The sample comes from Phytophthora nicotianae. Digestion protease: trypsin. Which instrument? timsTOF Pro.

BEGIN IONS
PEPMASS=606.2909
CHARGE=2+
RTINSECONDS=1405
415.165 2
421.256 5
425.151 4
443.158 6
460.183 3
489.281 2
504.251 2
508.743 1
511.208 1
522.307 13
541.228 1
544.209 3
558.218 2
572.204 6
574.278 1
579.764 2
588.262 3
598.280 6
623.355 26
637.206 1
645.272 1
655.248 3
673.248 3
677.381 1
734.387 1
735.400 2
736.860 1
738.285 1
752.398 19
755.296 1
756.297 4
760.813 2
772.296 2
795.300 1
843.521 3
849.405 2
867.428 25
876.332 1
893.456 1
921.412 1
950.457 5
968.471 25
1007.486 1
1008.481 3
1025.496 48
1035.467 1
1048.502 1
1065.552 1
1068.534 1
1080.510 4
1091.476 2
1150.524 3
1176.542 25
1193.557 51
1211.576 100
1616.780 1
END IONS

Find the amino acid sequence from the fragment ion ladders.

The precursor m/z of 606.2909 at charge 2+ translates to a neutral mass of 1210.567 Da.

Reading from the C-terminal end, the y series starts at water plus a proton (19.018):
y 421.256: +402.238 = an unassigned stretch
y 522.307: +101.051 = T
y 623.355: +101.048 = T
y 752.398: +129.043 = E
y 867.428: +115.030 = D
y 968.471: +101.043 = T
y 1025.496: +57.025 = G
From the last y ion to the whole peptide (MH+): 186.08 = W

Together the steps give WGTDETT[gap 402.238], with each open stretch written as its mass.

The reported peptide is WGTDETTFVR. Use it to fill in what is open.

FVR weighs 402.238, for the gap of 402.238.
The whole peptide comes to 1210.562 Da, against 1210.567 measured.

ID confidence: 0.99
What each peak is: {"421.256": "y3", "460.183": "b4", "504.251": "y9-18^2+", "522.307": "y4", "623.355": "y5", "734.387": "y6-18", "752.398": "y6", "849.405": "y7-18", "867.428": "y7", "950.457": "y8-18", "968.471": "y8", "1007.486": "y9-18", "1008.481": "y9-17", "1025.496": "y9", "1211.576": "precursor"}